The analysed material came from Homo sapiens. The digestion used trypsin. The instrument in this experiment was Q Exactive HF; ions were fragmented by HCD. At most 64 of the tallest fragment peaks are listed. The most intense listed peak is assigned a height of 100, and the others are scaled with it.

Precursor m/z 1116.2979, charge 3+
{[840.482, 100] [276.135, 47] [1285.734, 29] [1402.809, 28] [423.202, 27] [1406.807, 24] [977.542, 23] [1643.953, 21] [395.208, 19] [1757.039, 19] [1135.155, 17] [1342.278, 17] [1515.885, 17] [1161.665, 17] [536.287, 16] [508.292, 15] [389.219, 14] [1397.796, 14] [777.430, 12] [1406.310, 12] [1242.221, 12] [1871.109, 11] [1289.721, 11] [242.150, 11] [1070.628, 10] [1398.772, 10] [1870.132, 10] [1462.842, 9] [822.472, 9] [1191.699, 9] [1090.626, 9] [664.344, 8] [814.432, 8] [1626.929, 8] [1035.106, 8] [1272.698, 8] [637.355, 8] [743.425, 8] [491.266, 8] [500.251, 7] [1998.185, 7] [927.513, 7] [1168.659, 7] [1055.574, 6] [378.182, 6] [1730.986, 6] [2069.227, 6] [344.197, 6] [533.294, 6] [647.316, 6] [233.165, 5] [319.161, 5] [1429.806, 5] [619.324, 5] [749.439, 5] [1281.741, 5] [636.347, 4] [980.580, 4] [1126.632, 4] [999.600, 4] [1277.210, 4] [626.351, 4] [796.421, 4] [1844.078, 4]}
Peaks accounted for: 319.16 y3 | 533.29 y5 | 743.43 y7 | 840.48 y8 | 977.54 y9 | 1090.63 y10 | 1161.67 y11 | 1289.72 y12 | 1402.81 y13 | 1515.89 y14 | 1643.95 y15 | 822.47 y15++ | 1757.04 y16 | 1870.13 y17 | 1998.19 y18 | 999.60 y18++ | 2069.23 y19 | 1035.11 y19++ | 1070.63 y20++ | 1135.16 y21++ | 1191.70 y22++ | 1242.22 y23++ | 1285.73 y24++ | 1342.28 y25++ | 1406.31 y26++ | 1462.84 y27++ | 276.14 b3 | 423.20 b4 | 536.29 b5 | 664.34 b6 | 777.43 b7 | 1272.70 y12-NH3 | 749.44 y14-H2O++ | 1626.93 y15-NH3 | 1126.63 y21-NH3++ | 1277.21 y24-NH3++ | 1397.80 y26-NH3++ | 647.32 b6-NH3 | 1398.77 b26-H2O++ | 395.21 a4 | 508.29 a5 | 636.35 a6 | 242.15 int(IQ) | 389.22 int(FIQ) | 637.36 int(PPLTID) | 1406.81 y26++ isotope
Candidate: GFAFIQLSTIEAAQLLQILQALHPPLTIDGK 99%
Theoretical neutral mass: 3345.8700 Da; Precursor error: +0.5 ppm; Intensity explained: 86%; Neutral mass: 3345.872 Da; Residues whose order the peaks leave open: G1-A3, P25-L26, T27-I28, D29-K31